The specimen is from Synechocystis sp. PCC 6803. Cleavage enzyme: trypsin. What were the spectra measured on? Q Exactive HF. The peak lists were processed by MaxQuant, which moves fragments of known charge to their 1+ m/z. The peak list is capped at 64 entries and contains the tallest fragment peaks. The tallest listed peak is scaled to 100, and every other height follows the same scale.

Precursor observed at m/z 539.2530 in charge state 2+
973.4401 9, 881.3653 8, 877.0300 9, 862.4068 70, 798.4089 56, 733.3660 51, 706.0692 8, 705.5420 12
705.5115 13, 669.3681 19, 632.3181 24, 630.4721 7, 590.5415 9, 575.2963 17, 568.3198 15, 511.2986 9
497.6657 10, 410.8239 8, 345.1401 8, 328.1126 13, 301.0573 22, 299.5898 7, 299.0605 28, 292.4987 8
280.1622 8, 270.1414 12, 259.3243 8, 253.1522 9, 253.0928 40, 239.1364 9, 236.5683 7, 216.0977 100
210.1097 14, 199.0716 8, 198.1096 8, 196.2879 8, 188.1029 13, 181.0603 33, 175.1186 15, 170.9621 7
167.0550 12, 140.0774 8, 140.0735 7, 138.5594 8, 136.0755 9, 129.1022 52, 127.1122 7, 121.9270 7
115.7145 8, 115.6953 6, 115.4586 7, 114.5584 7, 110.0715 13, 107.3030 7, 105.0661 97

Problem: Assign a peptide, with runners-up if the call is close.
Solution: {"SQETGPM(ox)GVR": 0.99}

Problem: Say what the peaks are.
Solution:
175.1186 → y(1)
188.1029 → a(2)
199.0716 → b(2)-NH3
216.0977 → b(2)
328.1126 → b(3)-NH3
345.1401 → b(3)
511.2986 → y(5)-CH4SO
568.3198 → y(6)-CH4SO
575.2963 → y(5)
632.3181 → y(6)
669.3681 → y(7)-CH4SO
733.3660 → y(7)
798.4089 → y(8)-CH4SO
862.4068 → y(8)
973.4401 → y(9)-NH3